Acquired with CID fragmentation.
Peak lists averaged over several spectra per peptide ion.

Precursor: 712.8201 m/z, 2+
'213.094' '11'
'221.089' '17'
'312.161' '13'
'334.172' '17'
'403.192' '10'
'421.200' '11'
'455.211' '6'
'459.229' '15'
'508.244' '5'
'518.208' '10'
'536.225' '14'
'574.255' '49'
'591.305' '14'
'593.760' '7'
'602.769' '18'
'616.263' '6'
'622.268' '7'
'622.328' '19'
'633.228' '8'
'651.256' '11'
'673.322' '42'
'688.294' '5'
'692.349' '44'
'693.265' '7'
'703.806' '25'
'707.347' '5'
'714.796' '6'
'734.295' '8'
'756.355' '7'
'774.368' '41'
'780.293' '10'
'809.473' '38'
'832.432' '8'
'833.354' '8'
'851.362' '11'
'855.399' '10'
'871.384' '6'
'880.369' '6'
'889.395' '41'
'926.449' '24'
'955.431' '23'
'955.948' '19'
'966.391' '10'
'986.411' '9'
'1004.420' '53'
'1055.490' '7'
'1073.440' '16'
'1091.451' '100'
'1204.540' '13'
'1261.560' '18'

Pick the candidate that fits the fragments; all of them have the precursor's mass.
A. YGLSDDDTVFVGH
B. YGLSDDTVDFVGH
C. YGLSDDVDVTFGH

YGLSDDTVDFVGH, listed as B.

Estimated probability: 99%
Peak annotations: y(2) = 213.09 | b(2) = 221.09 | y(3) = 312.16 | b(3) = 334.17 | b(4)-H2O = 403.19 | b(4) = 421.20 | y(4) = 459.23 | b(5) = 536.23 | y(5) = 574.26 | y(11)-H2O++ = 593.76 | y(11)++ = 602.77 | b(6) = 651.26 | y(6) = 673.32 | precursor-H2O++ = 703.81 | b(7)-H2O = 734.30 | y(7)-H2O = 756.36 | y(7) = 774.37 | b(8)-H2O = 833.35 | b(8) = 851.36 | y(8)-H2O = 871.38 | y(8) = 889.40 | b(9) = 966.39 | y(9)-H2O = 986.41 | y(9) = 1004.42 | y(10)-H2O = 1073.44 | y(10) = 1091.45 | y(11) = 1204.54 | y(12) = 1261.56